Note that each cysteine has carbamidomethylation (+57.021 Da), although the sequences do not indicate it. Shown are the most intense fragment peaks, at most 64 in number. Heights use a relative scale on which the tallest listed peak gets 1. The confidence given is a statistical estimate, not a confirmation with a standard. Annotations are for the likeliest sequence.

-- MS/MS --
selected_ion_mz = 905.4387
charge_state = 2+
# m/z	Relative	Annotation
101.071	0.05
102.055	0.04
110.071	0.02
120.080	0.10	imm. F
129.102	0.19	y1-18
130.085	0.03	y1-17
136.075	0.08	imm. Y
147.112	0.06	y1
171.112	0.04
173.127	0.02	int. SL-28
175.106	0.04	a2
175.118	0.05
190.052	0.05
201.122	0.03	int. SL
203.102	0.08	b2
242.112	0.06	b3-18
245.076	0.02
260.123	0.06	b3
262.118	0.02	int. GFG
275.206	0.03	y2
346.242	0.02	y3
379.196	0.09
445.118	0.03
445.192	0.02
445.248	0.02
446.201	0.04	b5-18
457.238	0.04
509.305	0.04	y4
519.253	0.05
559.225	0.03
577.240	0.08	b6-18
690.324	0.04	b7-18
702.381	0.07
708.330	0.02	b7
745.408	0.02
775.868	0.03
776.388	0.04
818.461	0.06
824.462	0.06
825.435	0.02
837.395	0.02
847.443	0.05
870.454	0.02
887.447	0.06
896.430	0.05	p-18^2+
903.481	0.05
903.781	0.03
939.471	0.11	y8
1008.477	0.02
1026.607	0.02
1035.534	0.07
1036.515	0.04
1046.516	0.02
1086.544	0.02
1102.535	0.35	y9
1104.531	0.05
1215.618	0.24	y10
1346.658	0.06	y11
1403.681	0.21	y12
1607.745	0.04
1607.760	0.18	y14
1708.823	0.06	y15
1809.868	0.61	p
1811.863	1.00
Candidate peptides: {"TTGFGMIYDSLDYAKK": "99%"}
Elemental formula: C82H124N18O26S; Calculated monoisotopic mass: 1808.8655 Da; Precursor error: -1.5 ppm; Matched intensity: 55%; Neutral mass: 1808.863 Da

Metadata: The study's record names Homo sapiens and Mus musculus. The study asks how polyglutamine-expanded huntingtin disrupts translation, leading to ribosome pausing, collisions and eIF5A depletion in Huntington's disease models. Proteomics was done on isolated polysomes, including RNase-digested polysomes, and on detergent-resistant aggregate fractions from HD mouse brain and cultured cells. Sample conditions: method: HCD, Orbitrap MS/MS peak list (MaxQuant). The proteins had been digested by trypsin. Note that fragments of known charge are reported as if singly charged.